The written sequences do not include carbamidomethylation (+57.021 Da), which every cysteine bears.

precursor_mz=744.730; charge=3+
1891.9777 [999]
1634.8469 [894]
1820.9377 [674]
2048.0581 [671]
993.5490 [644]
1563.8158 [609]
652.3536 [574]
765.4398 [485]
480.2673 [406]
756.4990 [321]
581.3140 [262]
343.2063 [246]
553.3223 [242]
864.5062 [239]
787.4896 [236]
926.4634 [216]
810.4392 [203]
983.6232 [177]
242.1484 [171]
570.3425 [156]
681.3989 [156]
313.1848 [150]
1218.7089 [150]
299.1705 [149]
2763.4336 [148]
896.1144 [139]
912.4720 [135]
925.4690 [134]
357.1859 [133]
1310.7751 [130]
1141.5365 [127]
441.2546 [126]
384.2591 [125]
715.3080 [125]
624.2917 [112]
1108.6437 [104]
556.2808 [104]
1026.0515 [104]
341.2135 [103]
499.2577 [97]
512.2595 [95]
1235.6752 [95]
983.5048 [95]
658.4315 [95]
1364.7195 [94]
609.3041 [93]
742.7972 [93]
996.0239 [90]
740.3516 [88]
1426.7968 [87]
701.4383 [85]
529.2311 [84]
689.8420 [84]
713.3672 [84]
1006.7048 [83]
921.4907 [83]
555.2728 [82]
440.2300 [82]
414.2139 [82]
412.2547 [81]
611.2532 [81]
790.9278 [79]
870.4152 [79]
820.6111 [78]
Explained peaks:
ion	m/z
y(3) +PAR	343.2063
y(4) +H	480.2673
y(5) +T	581.3140
y(6) +A	652.3536
y(7) +I	765.4398
y(8) +V	864.5062
y(9) +E	993.5490
y(11) +EL	1235.6752
y(12) +E	1364.7195
y(14) +AQ	1563.8158
y(15) +A	1634.8469
y(16) +W	1820.9377
y(17) +A	1891.9777
y(18)^2+ +V	996.0239
y(19) +G	2048.0581
b(3) +AIG	242.1484
b(4) +V	341.2135
b(5) +A	412.2547
a(5)	384.2591
int GVAW	414.2139
Assignment: AIGVAWAAQEELEVIATHPAR (confidence 0.99)
Modifications: none; Elemental formula: C100H158N28O30; Calculated mass: 2231.1699 Da; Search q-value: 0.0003; Source protein: Vitrin (VIT, Q6UXI7); Protein positions: 625-645; Organism: Homo sapiens; Neutral mass: 2231.168 Da; Cleavage: one end was not made by the enzyme; Stretches of unproven order: A1-I2, A8-Q9, E11-L12, P19-R21

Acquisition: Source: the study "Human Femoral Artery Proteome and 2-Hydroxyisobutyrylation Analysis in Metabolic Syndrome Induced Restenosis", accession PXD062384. Species sampled: Homo sapiens. The protease here was trypsin. The data come from timsTOF Pro. Note that fragments of known charge are reported as if singly charged.